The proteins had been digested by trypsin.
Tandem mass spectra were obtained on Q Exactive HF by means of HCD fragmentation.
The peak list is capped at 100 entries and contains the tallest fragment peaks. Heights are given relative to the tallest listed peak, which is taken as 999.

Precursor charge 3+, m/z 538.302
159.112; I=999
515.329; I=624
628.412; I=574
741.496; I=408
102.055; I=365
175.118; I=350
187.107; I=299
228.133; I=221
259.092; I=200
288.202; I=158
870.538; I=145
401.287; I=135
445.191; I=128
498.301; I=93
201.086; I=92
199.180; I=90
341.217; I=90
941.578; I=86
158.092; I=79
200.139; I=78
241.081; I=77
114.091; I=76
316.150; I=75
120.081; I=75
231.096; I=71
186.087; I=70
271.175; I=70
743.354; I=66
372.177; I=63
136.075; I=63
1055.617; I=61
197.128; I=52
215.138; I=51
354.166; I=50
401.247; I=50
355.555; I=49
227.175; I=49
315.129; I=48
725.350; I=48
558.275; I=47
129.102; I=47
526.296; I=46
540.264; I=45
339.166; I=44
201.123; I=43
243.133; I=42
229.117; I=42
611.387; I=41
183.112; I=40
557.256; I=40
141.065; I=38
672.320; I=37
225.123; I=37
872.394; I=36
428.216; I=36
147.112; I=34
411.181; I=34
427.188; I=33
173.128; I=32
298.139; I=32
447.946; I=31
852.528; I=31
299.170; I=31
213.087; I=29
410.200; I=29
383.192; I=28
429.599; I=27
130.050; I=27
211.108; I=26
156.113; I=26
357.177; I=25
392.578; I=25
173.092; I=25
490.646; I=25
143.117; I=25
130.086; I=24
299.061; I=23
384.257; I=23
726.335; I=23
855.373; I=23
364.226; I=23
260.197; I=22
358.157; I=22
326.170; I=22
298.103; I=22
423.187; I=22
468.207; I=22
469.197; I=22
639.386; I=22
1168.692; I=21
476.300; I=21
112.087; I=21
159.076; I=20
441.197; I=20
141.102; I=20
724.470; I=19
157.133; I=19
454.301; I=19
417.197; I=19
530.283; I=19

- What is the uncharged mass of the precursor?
  The neutral mass is 1611.884 Da, from (m/z − 1.00728) × 3.

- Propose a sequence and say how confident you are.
  SVEELNAELLNLLR (confidence 99%)

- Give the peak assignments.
  102.06,immonium E
112.09,immonium R-NH3
158.09,y1-NH3
159.11,a2
173.09,int AE-CO
175.12,y1
186.09,int NA
187.11,b2
199.18,int LL-CO
200.14,int LN-CO
201.09,int AE
201.12,int VE-CO
211.11,int VE-H2O
215.14,int EL-CO
225.12,int EL-H2O
227.18,int LL
228.13,int LN
229.12,int VE
231.10,int EE-CO
241.08,int EE-H2O
243.13,int EL
259.09,int EE
271.18,y2-NH3
288.20,y2
298.14,b3-H2O
299.17,int LNA
315.13,int NAE
316.15,b3
339.17,int ELN-H2O
341.22,int LLN
354.17,int EEL-H2O
357.18,int ELN
372.18,int EEL
384.26,y3-NH3
401.29,y3
417.20,a4
428.22,int ELNA
445.19,b4
454.30,int LLNL
498.30,y4-NH3
515.33,y4
530.28,a5
540.26,b5-H2O
558.28,b5
611.39,y5-NH3
628.41,y5
672.32,b6
724.47,y6-NH3
725.35,b7-H2O
726.34,b7-NH3
741.50,y6
743.35,b7
852.53,y7-H2O
855.37,b8-NH3
870.54,y7
872.39,b8
941.58,y8
1055.62,y9
1168.69,y10

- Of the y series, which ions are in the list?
  y1, y2, y3, y4, y5, y6, y7, y8, y9 and y10.

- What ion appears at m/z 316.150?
  The ion b3 accounts for m/z 316.150: the first 3 residues (SVE), charge 1+.